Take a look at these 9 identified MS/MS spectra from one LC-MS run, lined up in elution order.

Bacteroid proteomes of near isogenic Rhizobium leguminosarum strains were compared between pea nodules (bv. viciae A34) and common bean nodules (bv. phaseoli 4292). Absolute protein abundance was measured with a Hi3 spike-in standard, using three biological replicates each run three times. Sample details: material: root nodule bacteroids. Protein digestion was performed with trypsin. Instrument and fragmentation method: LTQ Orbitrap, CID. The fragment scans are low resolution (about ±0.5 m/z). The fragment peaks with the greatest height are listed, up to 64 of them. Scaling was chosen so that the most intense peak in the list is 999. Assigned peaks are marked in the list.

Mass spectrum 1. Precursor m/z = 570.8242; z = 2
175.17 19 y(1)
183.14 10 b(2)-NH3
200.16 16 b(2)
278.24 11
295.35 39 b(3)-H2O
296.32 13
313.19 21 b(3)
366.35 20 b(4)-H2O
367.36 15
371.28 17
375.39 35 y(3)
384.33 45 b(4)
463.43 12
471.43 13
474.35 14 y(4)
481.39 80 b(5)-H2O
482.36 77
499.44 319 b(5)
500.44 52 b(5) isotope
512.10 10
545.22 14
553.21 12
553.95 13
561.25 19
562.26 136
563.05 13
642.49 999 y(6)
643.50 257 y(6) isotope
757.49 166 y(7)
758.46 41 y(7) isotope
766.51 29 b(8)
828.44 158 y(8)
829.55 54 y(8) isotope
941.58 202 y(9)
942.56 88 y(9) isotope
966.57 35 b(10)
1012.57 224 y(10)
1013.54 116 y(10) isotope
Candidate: KALADPAVAER
Confidence: 99%

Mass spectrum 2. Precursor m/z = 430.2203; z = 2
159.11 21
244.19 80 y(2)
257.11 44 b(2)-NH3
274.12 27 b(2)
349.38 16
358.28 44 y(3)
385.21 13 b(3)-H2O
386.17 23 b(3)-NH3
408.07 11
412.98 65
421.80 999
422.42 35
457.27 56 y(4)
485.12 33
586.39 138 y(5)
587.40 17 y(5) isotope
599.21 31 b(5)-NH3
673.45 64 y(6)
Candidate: WSEVNPK
Confidence: 99%

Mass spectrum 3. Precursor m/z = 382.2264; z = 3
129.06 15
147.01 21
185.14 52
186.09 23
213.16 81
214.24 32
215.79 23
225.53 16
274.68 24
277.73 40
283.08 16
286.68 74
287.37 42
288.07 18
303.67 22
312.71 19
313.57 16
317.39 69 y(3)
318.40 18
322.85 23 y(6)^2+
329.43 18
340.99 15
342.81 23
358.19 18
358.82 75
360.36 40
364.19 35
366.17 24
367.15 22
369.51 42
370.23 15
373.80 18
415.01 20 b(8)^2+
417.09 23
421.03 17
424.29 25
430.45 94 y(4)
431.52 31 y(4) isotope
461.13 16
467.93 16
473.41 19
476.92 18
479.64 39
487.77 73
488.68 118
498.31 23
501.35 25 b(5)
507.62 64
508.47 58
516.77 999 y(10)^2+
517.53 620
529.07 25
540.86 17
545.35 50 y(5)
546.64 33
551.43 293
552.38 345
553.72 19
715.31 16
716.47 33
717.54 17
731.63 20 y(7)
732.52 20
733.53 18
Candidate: IGDKSVDLAVK
Confidence: 99%

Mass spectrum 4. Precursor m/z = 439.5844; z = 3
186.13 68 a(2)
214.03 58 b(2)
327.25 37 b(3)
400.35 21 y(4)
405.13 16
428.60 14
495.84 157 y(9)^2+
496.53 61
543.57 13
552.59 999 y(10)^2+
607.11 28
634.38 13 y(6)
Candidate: NVIIDKSFGAPR
Confidence: 90%

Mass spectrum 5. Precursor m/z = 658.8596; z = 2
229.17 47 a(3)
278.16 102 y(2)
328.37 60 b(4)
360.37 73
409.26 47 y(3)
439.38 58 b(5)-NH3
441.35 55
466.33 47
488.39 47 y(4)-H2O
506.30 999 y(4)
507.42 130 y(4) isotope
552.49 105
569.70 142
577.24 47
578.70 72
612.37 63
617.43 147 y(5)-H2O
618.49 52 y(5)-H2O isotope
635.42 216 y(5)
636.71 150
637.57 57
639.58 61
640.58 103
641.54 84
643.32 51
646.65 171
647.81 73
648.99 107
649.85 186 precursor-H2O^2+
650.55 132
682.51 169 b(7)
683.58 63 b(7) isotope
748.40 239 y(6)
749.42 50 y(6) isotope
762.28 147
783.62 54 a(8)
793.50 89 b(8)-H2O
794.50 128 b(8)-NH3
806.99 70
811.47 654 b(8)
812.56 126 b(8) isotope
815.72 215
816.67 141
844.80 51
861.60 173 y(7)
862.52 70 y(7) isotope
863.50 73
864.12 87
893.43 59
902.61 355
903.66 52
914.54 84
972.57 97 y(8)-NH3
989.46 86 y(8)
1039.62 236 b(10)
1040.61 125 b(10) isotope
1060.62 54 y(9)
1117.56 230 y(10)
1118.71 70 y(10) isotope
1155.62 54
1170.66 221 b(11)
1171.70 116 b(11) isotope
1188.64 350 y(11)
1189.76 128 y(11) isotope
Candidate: KAGAQLLEPMMK
Confidence: 99%

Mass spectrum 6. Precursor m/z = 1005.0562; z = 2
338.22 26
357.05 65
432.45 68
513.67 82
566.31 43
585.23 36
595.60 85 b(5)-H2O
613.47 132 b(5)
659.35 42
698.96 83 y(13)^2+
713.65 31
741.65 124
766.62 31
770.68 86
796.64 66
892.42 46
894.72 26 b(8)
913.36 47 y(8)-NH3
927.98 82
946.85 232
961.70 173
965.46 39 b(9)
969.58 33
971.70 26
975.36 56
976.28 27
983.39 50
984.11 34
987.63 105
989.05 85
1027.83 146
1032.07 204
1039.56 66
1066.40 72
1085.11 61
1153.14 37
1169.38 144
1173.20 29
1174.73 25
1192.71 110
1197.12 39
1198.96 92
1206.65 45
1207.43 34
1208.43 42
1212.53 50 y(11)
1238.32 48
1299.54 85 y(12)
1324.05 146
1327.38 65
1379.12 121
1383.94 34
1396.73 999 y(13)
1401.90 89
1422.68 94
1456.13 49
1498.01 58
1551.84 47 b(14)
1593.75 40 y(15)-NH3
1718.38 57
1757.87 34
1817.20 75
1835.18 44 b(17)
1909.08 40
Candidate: IVWLTPSPANNTWALAVR
Confidence: 90%

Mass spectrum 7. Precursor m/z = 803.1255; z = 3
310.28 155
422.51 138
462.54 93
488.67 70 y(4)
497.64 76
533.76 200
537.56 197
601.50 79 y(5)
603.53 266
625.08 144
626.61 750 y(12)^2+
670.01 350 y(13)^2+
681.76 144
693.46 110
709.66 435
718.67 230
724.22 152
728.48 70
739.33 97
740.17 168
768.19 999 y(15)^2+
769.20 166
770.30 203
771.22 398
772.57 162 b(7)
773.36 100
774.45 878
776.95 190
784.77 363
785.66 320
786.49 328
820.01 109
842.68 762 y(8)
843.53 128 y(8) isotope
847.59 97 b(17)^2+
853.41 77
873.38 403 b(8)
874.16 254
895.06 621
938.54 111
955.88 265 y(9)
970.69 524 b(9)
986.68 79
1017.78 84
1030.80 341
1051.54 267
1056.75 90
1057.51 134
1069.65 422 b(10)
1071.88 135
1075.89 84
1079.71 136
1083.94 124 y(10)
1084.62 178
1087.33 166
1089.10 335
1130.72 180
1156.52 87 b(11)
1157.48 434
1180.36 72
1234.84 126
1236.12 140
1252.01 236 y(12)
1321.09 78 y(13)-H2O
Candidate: TGKDIEQTPVSPAQLGAIIDLIK
Confidence: 99%

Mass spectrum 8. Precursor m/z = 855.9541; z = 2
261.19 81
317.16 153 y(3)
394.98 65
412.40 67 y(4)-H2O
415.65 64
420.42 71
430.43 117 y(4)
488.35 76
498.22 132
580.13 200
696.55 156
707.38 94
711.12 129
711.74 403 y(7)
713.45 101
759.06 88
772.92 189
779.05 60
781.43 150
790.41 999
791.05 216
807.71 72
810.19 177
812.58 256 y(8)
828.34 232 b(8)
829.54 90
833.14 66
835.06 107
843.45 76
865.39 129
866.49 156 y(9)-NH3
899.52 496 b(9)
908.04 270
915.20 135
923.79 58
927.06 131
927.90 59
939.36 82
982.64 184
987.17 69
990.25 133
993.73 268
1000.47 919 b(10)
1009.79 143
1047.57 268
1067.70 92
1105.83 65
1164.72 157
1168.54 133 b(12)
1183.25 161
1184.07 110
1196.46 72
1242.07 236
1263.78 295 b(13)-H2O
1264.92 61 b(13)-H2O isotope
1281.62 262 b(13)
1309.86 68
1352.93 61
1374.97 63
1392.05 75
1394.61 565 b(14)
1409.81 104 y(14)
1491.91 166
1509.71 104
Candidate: LGMPADGWATPALLNAL
Confidence: 99%

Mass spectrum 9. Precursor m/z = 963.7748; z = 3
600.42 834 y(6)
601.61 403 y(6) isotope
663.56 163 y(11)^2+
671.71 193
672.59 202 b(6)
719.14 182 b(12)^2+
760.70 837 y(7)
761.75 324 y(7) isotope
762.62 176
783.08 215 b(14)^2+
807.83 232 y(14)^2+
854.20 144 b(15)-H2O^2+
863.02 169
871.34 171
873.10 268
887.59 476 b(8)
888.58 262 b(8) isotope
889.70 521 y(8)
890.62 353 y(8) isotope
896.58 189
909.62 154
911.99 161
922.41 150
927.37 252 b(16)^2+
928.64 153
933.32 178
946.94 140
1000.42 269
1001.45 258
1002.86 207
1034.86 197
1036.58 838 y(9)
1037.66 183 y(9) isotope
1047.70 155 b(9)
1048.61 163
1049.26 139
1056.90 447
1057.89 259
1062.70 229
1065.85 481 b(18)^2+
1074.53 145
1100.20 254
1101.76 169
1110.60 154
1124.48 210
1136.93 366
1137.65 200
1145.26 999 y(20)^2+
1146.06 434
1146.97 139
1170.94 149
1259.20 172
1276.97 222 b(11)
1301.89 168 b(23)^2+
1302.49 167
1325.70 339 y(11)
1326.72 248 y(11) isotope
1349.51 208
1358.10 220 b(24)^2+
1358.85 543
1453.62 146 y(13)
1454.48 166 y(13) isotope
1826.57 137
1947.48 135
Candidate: AFRIIASQC(cam)TQC(cam)GAC(cam)EFEC(cam)PSGAIR
Confidence: 99%